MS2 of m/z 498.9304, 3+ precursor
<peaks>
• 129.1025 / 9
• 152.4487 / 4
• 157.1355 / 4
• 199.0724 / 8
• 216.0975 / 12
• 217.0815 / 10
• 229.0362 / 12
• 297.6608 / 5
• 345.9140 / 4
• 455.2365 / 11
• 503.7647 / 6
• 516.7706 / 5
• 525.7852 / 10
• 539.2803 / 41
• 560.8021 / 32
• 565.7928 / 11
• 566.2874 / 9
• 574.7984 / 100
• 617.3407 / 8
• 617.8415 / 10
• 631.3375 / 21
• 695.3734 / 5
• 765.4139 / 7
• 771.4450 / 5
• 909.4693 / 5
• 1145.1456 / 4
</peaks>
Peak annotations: y2-H2O (216.0975), y2-NH3 (217.0815), b9^2 (455.2365), b10^2 (503.7647), b11^2 (539.2803), b12-H2O^2 (565.7928), b12-NH3^2 (566.2874), b12^2 (574.7984), b13^2 (631.3375), b14^2 (695.3734), b7 (765.4139), b9 (909.4693)
Proposed sequence: KGSRQAHSGPAALQS
Chance of being right: 0.99
Chemical formula: C61H103N23O21
Monoisotopic mass: 1493.7699 Da
Backbone bonds with an ion: 7 of 14
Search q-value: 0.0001
From protein: Protein bassoon (BSN, Q9UPA5)
Location: 3723-3737
Order not shown by the fragments: K1-H7, S8-G9

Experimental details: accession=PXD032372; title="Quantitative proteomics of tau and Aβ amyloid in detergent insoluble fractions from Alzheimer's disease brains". This sample is of Homo sapiens origin. Sample details: material: frontal cortex; clinical group: Alzheimer's disease. Proteins were digested with Lys-N. Acquisition: HCD on Orbitrap Eclipse.